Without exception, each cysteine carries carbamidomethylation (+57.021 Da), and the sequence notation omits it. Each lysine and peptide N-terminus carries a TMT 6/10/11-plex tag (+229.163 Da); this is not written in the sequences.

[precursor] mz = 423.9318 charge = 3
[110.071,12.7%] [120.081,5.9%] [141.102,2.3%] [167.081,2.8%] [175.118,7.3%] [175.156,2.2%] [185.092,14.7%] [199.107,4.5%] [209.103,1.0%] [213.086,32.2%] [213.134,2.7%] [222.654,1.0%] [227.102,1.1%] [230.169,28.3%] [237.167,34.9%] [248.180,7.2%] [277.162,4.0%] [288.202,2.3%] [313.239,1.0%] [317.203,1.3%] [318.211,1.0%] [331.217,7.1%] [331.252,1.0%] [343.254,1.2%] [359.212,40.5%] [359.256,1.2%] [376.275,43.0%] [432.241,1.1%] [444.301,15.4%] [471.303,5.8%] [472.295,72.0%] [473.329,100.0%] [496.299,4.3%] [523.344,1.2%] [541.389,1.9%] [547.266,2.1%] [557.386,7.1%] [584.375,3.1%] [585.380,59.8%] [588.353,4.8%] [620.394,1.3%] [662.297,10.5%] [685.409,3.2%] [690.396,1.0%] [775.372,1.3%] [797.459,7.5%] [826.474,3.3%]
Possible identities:
1. EILPDPK	99%
PTMs: only the fixed ones; Molecular formula: C53[13C]8H102N10[15N]2O16; Share of listed intensity explained: 82%; Bonds covered: 6 of 6; Organism: Qipengyuania flava; Precursor neutral mass: 1268.774 Da; Stretches of unproven order: none
Ions assigned:
[110.071,12.7%] [?] [120.081,5.9%] [?] [141.102,2.3%] [?] [167.081,2.8%] [?] [175.118,7.3%] [?] [175.156,2.2%] [?] [185.092,14.7%] [internal PD-CO] [199.107,4.5%] [?] [209.103,1.0%] [?] [213.086,32.2%] [internal PD] [213.134,2.7%] [?] [222.654,1.0%] [?] [227.102,1.1%] [?] [230.169,28.3%] [whole tag] [237.167,34.9%] [y2++] [248.180,7.2%] [?] [277.162,4.0%] [?] [288.202,2.3%] [?] [313.239,1.0%] [?] [317.203,1.3%] [?] [318.211,1.0%] [?] [331.217,7.1%] [a1] [331.252,1.0%] [?] [343.254,1.2%] [?] [359.212,40.5%] [b1] [359.256,1.2%] [?] [376.275,43.0%] [y1] [432.241,1.1%] [?] [444.301,15.4%] [a2] [471.303,5.8%] [?] [472.295,72.0%] [b2] [473.329,100.0%] [y2] [496.299,4.3%] [?] [523.344,1.2%] [?] [541.389,1.9%] [?] [547.266,2.1%] [?] [557.386,7.1%] [a3] [584.375,3.1%] [?] [585.380,59.8%] [b3] [588.353,4.8%] [y3] [620.394,1.3%] [?] [662.297,10.5%] [?] [685.409,3.2%] [y4] [690.396,1.0%] [?] [775.372,1.3%] [?] [797.459,7.5%] [b5] [826.474,3.3%] [?]

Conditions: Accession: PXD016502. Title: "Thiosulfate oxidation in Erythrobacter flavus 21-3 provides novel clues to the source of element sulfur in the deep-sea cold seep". The specimen is from Qipengyuania flava. The study asks how the cold-seep bacterium Erythrobacter flavus 21-3, which lacks the Sox complex, oxidises thiosulfate and makes zero-valent sulfur. TMT proteomics compared cells grown in 2216E medium with or without 40 mM thiosulfate, harvested at 18 h and 36 h, in three biological replicates. Candidate genes were then tested with knockout mutants. Sample conditions: strain: 21-3; genome: CP032228; material: cells; genotype: wild type; medium: 2216E marine broth in artificial seawater. Enzyme: trypsin. The instrument was Q Exactive Plus, and the fragmentation method was HCD.